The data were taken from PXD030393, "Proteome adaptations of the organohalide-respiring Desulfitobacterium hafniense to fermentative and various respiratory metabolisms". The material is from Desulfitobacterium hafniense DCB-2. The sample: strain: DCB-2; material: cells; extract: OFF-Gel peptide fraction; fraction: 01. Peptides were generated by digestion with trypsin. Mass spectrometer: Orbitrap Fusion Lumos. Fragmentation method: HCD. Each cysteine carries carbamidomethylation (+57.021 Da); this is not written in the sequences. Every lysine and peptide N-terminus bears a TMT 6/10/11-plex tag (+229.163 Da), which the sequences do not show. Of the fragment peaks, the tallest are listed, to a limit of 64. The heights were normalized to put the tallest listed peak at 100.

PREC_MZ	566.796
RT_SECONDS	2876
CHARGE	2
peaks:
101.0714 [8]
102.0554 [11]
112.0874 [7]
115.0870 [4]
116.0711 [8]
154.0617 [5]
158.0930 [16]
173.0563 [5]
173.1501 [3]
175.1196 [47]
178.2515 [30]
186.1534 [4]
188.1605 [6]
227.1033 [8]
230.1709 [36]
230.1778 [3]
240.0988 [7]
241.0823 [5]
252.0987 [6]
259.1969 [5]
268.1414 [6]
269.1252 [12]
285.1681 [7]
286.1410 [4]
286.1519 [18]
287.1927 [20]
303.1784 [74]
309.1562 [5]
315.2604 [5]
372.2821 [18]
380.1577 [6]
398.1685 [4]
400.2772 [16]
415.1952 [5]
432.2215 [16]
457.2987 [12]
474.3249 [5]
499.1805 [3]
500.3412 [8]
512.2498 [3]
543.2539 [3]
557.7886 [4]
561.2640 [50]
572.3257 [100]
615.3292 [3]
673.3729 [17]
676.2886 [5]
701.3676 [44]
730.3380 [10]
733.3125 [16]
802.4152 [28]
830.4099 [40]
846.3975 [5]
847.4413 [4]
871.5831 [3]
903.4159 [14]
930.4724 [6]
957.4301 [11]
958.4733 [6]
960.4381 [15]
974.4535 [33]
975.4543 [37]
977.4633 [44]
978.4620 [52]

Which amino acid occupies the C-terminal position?
Residue: arginine (R).

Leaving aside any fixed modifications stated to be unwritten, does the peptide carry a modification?
No, there is none to report.

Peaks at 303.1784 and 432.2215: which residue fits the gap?
The gap amounts to 129.0431; the matching residue is glutamate (E) at residue mass 129.0426.

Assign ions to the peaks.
[(175.1196, "y1 +R"), (303.1784, "y2 +Q"), (432.2215, "y3 +E"), (561.2640, "y4 +E"), (676.2886, "y5 +D"), (733.3125, "y6 +G"), (846.3975, "y7 +I"), (287.1927, "b1 +G"), (400.2772, "b2 +I"), (457.2987, "b3 +G"), (572.3257, "b4 +D"), (701.3676, "b5 +E"), (830.4099, "b6 +E"), (958.4733, "b7 +Q"), (158.0930, "y1-NH3"), (285.1681, "y2-H2O"), (286.1519, "y2-NH3"), (415.1952, "y3-NH3"), (543.2539, "y4-H2O"), (259.1969, "a1"), (372.2821, "a2"), (673.3729, "a5"), (802.4152, "a6"), (930.4724, "a7"), (557.7886, "parent-H2O^2"), (173.0563, "internal GD"), (286.1410, "internal IGD"), (101.0714, "imm. Q"), (102.0554, "imm. E"), (112.0874, "imm. R-NH3"), (230.1709, "whole tag")]

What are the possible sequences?
GIGDEEQR, 0.99

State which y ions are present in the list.
y1, y2, y3, y4, y5, y6 and y7.